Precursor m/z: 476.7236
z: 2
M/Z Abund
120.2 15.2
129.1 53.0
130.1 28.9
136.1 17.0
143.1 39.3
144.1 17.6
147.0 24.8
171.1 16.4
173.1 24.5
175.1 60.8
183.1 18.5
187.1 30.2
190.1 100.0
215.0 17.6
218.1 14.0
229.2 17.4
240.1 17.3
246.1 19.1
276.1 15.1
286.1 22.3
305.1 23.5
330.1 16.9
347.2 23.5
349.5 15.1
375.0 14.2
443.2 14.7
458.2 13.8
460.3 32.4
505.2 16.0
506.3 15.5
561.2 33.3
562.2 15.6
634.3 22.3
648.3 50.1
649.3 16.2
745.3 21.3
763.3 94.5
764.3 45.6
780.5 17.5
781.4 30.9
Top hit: (ac)-M(ox)DSTLTAR [99%]
Modifications: acetylation on the N-terminus and oxidation on M1; Formula: C37H65N11O16S; Mass error: -0.5 ppm; Intensity explained: 50%; Backbone bonds with an ion: 7 of 7; Source protein: Alanine--tRNA ligase, cytoplasmic (Aars1, P50475); Residues: 1-8; Species: Rattus norvegicus; Neutral mass: 951.433 Da; Order taken from the database: none
Identified fragments: y1 +R 175.1, y2 +A 246.1, y3 +T 347.2, y4 +L 460.3, y5 +T 561.2, y6 +S 648.3, y7 +D 763.3, b1 +(ac)-M(ox) 190.1, b2 +D 305.1, y3-NH3 330.1, y4-NH3 443.2, y5 iso1 562.2, y6 iso1 649.3, y7 iso1 764.3

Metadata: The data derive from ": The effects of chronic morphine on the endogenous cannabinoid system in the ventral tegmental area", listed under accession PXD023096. The sample was sourced from Rattus norvegicus. Ventral tegmental area tissue was lysed in RIPA buffer; 100 µg protein was run on SDS-PAGE, each lane cut into 7 slices, in-gel trypsin digested and C18 desalted. NanoLC-ESI-MS/MS in positive mode on an Orbitrap Fusion Lumos; label-free quantification in Progenesis QI. Sample details: strain: Sprague Dawley; material: ventral tegmental area tissue; extract: RIPA lysate, SDS-PAGE in-gel trypsin digest. The spectra were recorded on Orbitrap Fusion Lumos. Expect fragment mass errors of up to 0.5 m/z.